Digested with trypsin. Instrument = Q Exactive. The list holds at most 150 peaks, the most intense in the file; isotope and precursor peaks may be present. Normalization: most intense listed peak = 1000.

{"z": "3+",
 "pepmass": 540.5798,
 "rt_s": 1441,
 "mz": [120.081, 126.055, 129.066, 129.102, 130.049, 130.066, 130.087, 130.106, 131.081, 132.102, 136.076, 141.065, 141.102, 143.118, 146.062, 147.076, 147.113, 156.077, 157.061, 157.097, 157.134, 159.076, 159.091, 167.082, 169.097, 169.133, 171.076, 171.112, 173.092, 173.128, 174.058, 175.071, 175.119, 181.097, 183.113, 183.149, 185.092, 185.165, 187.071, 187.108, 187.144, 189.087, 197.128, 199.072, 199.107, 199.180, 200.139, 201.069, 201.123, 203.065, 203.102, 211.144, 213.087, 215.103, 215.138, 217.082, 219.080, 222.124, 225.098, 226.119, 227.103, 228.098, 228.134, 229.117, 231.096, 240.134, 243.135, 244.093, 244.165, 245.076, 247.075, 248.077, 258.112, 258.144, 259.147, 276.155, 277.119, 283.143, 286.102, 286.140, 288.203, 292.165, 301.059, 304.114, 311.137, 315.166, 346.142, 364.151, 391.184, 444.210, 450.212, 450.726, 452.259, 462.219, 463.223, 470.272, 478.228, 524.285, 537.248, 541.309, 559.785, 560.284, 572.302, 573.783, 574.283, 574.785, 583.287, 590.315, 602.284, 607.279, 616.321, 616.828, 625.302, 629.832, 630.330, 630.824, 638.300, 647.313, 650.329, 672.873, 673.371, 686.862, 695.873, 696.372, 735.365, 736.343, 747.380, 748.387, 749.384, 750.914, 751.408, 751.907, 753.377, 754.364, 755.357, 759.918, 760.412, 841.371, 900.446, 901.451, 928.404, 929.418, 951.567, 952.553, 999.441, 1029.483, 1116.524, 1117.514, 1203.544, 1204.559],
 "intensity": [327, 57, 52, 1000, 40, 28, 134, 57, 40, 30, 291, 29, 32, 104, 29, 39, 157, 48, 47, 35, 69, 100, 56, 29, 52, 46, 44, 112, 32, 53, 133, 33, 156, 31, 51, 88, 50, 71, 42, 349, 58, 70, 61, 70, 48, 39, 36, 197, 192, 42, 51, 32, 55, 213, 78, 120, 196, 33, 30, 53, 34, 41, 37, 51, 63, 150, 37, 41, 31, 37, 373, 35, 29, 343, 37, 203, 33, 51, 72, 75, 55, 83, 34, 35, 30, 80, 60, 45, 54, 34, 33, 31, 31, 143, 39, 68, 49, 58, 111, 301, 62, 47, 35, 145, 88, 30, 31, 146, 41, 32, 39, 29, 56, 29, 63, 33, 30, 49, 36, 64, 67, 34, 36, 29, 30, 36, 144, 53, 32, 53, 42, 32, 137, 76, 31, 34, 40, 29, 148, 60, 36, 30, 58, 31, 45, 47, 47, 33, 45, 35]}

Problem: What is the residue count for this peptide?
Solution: 14 residues in total.

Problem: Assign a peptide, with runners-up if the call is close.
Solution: MDVASSEFYKADEK 99%

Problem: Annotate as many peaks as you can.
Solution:
mz,ion
147.113,y1
276.155,y2
391.184,y3
462.219,y4
590.315,y5
753.377,y6
900.446,y7
450.726,y7²⁺
1029.483,y8
1116.524,y9
1203.544,y10
602.284,y10²⁺
247.075,b2
346.142,b3
129.102,y1-H2O
130.087,y1-NH3
258.144,y2-H2O
130.066,y2-NH3²⁺
444.210,y4-H2O
572.302,y5-H2O
735.365,y6-H2O
736.343,y6-NH3
219.080,a2
286.102,internal-SSE-H2O
286.140,internal-DVA
304.114,internal-SSE
315.166,internal-KAD
364.151,internal-SEF
478.228,internal-YKAD
120.081,imm(F)
136.076,imm(Y)
248.077,b2 iso1
259.147,y2-H2O iso1
463.223,y4 iso1
901.451,y7 iso1